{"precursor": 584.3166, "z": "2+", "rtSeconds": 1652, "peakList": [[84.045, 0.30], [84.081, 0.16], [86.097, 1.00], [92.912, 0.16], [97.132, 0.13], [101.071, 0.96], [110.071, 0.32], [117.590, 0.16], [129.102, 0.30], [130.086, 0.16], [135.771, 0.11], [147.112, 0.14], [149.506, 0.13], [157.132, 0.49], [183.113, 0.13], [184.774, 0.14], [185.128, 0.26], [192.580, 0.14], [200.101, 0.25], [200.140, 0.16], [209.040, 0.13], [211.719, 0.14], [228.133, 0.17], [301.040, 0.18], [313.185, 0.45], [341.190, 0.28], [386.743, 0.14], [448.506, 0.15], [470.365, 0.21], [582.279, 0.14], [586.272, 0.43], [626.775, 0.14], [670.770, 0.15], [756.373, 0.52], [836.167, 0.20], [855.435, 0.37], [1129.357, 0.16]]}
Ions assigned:
mz,ion
147.11,y1
341.19,y3
586.27,y6
756.37,y8
855.44,y9
185.13,b2
313.19,b3
129.10,y1-H2O
130.09,y1-NH3
157.13,a2
200.10,internal-AQ
228.13,internal-QV
84.05,imm Q-NH3
84.08,imm K-NH3
86.10,imm L/I
101.07,imm Q
110.07,imm H
Peptide: LAQVGLGGMGHK 0.99
Formula: C50H86N16O14S; Monoisotopic mass: 1166.6230 Da; Backbone bonds with an ion: 6 of 11; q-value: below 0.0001; Protein's organism: Nitrospira moscoviensis; Observed mass: 1166.619 Da; Order not fixed by the main ion series: L1-A2, G5-L6, G7-M9, G10-H11

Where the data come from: Sample: Nitrospira moscoviensis. Sample conditions: run type: fraction series; strain: M-1; genome: NZ_CP011801.1; material: cells; medium: NOB mineral salts medium with nitrite; setting: membrane bioreactor, steady state; extract: soluble protein fraction, high pH reversed-phase fractionated; fraction: high pH fraction 6. Digestion: trypsin. The instrument was Q Exactive.